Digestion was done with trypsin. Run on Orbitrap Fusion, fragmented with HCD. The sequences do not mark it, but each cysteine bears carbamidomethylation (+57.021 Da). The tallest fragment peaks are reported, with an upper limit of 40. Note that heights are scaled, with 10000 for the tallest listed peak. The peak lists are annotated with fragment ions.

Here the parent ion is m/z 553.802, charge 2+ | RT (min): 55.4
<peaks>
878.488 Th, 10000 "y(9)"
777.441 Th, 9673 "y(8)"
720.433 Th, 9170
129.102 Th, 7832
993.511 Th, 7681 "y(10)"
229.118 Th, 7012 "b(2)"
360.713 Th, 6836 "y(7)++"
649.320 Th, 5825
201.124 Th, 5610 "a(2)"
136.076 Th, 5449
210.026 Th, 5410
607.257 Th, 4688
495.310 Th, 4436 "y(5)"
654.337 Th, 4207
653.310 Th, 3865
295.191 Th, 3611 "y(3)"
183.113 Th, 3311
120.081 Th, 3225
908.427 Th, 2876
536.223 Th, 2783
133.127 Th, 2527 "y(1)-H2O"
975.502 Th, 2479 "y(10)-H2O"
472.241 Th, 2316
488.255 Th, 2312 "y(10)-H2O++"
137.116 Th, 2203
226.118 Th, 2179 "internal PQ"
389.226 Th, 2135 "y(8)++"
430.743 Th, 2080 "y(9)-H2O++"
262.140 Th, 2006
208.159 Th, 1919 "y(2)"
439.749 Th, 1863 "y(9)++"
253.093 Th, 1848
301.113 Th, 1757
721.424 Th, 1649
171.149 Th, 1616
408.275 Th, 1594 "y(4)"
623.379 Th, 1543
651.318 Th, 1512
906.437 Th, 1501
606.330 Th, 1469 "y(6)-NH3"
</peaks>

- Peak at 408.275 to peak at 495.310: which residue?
  Taking the difference yields 87.035, in agreement with serine (S), residue mass 87.032.

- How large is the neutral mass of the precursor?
  Multiplying (m/z − 1.00728) by 2 gives a neutral mass of 1105.589 Da.

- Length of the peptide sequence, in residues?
  Length: 11 residues.

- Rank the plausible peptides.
  * LDTGPQSLSGK(+4.03)	almost certain

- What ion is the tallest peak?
  That peak, m/z 878.488, is y(9): the last 9 residues (TGPQSLSGK), charge 1+.

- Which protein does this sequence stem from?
  General transcription factor IIF subunit 1 (GTF2F1, P35269), residues 425 to 435.